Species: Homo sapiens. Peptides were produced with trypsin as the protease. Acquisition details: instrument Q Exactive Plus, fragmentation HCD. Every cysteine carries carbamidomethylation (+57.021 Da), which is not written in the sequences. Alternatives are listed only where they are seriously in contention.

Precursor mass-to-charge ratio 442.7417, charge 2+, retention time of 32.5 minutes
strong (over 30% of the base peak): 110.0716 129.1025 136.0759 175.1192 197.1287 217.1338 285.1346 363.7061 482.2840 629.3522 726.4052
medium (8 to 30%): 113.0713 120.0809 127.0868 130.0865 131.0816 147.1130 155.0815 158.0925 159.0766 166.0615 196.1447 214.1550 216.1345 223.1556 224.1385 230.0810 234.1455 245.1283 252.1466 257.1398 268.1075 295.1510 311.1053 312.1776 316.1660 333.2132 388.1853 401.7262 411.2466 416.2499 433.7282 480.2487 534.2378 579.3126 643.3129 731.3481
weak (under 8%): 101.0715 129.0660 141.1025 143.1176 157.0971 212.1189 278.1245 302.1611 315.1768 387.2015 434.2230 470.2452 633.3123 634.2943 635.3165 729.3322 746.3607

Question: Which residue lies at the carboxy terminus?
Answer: Arginine, written R.

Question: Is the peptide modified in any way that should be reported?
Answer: No, none to report.

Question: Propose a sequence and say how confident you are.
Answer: ASPFAVHR
How sure: 0.99
Lower-ranked matches: n/a

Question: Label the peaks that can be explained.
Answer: 110.0716 [H immonium], 120.0809 [F immonium], 131.0816 [a2+], 158.0925 [y1-NH3+], 159.0766 [b2+], 175.1192 [y1+], 217.1338 [PF-CO internal], 245.1283 [PF internal], 295.1510 [y2-NH3+], 312.1776 [y2+], 315.1768 [y5++], 316.1660 [PFA internal], 363.7061 [y6++], 411.2466 [y3+], 434.2230 [p-NH3++], 482.2840 [y4+], 629.3522 [y5+], 726.4052 [y6+]

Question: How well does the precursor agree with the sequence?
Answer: Calculation gives m/z 442.7405, hence an error of +2.7 ppm.